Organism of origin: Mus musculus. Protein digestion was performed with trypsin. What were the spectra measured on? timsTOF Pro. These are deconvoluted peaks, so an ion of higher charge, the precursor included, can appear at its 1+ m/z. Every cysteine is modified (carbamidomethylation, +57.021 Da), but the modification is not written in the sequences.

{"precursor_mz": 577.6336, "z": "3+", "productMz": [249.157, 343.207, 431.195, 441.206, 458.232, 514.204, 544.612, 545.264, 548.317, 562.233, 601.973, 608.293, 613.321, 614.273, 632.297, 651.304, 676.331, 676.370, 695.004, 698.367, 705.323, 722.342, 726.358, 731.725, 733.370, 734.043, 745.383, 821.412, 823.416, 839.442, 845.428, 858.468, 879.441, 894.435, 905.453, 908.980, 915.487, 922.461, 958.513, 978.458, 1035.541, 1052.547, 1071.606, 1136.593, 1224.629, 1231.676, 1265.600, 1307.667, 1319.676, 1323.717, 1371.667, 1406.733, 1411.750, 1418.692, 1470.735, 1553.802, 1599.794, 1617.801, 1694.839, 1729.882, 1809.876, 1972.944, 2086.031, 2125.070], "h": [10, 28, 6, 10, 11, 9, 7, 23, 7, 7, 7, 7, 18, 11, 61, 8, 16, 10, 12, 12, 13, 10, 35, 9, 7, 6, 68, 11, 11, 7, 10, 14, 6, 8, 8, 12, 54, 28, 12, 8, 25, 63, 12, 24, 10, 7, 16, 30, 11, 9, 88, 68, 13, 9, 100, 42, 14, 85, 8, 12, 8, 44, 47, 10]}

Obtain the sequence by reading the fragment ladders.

The precursor ion (m/z 577.6336, charge 3+) has a neutral mass of 1729.879 Da.

y ions, from the C-terminus, starting at water plus a proton (19.018):
y? 343.207: +324.189 = a gap (residues unknown)
y? 458.232: +115.025 = D
y? 545.264: +87.032 = S
y? 632.297: +87.033 = S
y? 745.383: +113.086 = L/I
y? 858.468: +113.085 = L/I
y? 915.487: +57.019 = G
y? 1052.547: +137.060 = H
y? 1224.629: +172.082 = a gap (could be A + T, in either order)
y? 1371.667: +147.038 = M(+15.99)
y? 1470.735: +99.068 = V
y? 1617.801: +147.066 = F
Subtract the last y ion from the whole peptide (MH+): 113.09 = L/I

So far the sequence reads LFVM(+15.99)<gap 172.082>HGLLSSD<gap 324.189>, with masses in place of the unread parts. Read L as L or I.

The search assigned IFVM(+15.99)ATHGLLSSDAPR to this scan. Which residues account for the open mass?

The gap of 172.082 is AT, calculated 172.085.
The gap of 324.189 is APR, calculated 324.191.
Whole peptide: calculated 1729.882 Da, measured 1729.879.

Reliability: firm
Annotated peaks:
343.207,y3
441.206,y4-NH3
458.232,y4
545.264,y5
632.297,y6
745.383,y7
858.468,y8
915.487,y9
1052.547,y10
1224.629,y12
1307.667,y13-CH4SO
1371.667,y13
1406.733,y14-CH4SO
1470.735,y14
1553.802,y15-CH4SO
1599.794,y15-H2O
1617.801,y15